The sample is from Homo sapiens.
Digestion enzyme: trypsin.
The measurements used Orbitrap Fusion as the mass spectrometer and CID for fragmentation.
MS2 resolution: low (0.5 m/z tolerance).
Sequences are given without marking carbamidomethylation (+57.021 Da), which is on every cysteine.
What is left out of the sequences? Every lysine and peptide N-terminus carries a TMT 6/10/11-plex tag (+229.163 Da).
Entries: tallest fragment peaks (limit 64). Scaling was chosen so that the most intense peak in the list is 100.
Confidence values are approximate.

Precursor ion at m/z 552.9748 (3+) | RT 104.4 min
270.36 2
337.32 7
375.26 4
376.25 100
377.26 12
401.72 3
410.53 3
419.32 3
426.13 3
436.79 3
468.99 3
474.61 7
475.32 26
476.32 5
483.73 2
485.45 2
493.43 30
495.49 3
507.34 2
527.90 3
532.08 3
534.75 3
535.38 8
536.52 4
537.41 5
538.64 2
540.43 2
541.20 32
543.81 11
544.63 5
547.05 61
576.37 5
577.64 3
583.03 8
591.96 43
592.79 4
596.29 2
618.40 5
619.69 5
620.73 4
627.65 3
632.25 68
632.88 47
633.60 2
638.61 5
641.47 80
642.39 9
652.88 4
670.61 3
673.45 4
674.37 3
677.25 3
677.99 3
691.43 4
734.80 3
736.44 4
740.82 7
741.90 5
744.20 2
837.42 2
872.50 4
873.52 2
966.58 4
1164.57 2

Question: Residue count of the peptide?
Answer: The peptide has 10 residues.

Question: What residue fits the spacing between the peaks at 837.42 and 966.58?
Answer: Difference 129.16, in line with glutamate (E) (residue mass 129.04).

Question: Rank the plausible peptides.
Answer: YLTETEDTVK
Est. probability: 99%

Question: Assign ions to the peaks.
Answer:
- y1 +K, 376.25
- y2 +V, 475.32
- y4 +DT, 691.43
- y9++, 632.88
- b4, 736.44
- b5 +T, 837.42
- b6 +E, 966.58
- b7++ +D, 541.20
- b8++ +T, 591.96
- b9++ +V, 641.47
- y4-H2O, 673.45
- b8-H2O++, 583.03
- precursor-H2O+++, 547.05
- y1 isotope, 377.26
- y2 isotope, 476.32

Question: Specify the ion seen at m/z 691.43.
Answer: m/z 691.43: y4, the last 4 residues (DTVK), charge 1+.

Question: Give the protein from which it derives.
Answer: Dedicator of cytokinesis protein 10 (DOCK10, Q96BY6), residues 340 to 349.

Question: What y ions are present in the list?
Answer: y1, y2, y4 and y9.

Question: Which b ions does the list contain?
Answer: b4, b5, b6, b7, b8 and b9.